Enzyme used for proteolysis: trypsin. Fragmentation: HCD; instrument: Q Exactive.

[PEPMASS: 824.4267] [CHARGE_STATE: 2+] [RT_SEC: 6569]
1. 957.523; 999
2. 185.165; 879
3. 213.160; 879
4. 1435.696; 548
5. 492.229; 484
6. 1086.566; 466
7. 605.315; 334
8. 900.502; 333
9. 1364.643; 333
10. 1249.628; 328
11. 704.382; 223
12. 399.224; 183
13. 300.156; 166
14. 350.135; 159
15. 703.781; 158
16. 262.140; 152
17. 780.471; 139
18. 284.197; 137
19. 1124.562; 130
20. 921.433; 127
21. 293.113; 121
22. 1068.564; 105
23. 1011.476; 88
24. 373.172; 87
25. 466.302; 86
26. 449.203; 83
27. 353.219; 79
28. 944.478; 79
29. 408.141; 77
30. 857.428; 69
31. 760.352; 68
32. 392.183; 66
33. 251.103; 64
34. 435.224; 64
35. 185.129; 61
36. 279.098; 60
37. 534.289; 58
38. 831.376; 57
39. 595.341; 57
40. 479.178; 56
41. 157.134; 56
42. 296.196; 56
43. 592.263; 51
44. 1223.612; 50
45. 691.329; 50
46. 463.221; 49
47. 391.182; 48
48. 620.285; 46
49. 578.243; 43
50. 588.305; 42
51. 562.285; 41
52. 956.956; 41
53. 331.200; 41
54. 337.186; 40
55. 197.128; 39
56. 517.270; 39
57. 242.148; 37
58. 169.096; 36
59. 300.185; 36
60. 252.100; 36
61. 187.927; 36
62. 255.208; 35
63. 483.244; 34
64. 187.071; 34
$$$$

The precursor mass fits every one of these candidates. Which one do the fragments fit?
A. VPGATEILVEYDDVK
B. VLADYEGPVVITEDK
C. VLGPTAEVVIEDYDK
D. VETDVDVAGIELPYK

B; VLADYEGPVVITEDK.

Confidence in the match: almost certain, 99%
Peak annotations: 157.134 [internal LA-CO], 185.129 [internal LA], 185.165 [a2], 187.071 [internal AD], 197.128 [internal PV], 213.160 [b2], 251.103 [internal DY-CO], 262.140 [y2], 279.098 [internal DY], 284.197 [b3], 293.113 [internal YE], 296.196 [internal PVV], 300.156 [internal LAD], 350.135 [internal ADY], 353.219 [internal GPVV], 373.172 [y3-H2O], 391.182 [y3], 399.224 [b4], 408.141 [internal DYE], 463.221 [internal LADY], 479.178 [internal ADYE], 492.229 [y4], 534.289 [a5], 562.285 [b5], 605.315 [y5], 691.329 [b6], 704.382 [y6], 900.502 [y8], 944.478 [b9], 957.523 [y9], 1068.564 [y10-H2O], 1086.566 [y10], 1249.628 [y11], 1435.696 [y13]